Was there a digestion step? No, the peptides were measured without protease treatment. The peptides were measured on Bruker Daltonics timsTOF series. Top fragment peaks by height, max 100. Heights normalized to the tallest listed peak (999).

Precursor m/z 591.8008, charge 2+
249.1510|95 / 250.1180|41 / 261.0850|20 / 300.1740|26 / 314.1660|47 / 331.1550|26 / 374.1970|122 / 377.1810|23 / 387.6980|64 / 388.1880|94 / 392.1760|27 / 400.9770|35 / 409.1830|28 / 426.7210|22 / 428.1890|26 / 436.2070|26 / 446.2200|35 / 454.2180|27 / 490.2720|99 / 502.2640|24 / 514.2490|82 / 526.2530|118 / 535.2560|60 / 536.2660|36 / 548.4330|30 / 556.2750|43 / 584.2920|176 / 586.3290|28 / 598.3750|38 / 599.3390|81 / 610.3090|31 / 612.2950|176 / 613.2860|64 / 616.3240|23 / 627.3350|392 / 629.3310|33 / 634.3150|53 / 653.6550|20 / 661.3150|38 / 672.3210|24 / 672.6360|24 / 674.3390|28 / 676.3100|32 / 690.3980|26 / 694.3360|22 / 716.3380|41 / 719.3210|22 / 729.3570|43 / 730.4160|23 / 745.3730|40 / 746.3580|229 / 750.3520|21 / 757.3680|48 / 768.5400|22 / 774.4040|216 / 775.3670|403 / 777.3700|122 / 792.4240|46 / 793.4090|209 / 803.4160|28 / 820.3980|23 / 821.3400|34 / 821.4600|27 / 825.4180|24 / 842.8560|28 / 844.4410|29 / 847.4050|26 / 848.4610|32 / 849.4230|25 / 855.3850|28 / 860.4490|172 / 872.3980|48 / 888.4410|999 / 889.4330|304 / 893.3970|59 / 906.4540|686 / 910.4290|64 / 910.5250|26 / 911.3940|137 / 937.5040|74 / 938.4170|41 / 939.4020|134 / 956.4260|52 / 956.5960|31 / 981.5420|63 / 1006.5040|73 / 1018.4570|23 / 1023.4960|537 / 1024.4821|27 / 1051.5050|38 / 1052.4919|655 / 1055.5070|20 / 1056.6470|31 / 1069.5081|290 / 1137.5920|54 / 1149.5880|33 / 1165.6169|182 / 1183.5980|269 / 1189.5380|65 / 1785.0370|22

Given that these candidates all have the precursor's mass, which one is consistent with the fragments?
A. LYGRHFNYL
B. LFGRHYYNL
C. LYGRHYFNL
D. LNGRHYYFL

Answer: A
The counts of b and y ions that match are 13 for A, 7 for B, 11 for C and 4 for D.

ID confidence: 99%
Explained peaks: 888.44: b(7) | 906.45: y(7) | 1052.49: y(8)-NH3 | 1023.50: a(8) | 627.34: b(5) | 889.43: y(7)-NH3 | 1069.51: y(8) | 774.40: b(6) | 860.45: a(7) | 526.25: b(8) 2+ | 490.27: b(4) | 249.15: a(2) | 514.25: internal-YGRH | 599.34: a(5) | 387.70: b(6) 2+ | 535.26: y(8) 2+ | 757.37: b(6)-NH3 | 314.17: b(5) 2+ | 556.28: y(4) | 1051.51: b(8) | 676.31: y(5)-NH3 | 610.31: b(5)-NH3 | 392.18: y(3)-NH3 | 1024.48: a(8) M+1 | 436.21: b(7)-NH3 2+ | 849.42: y(6)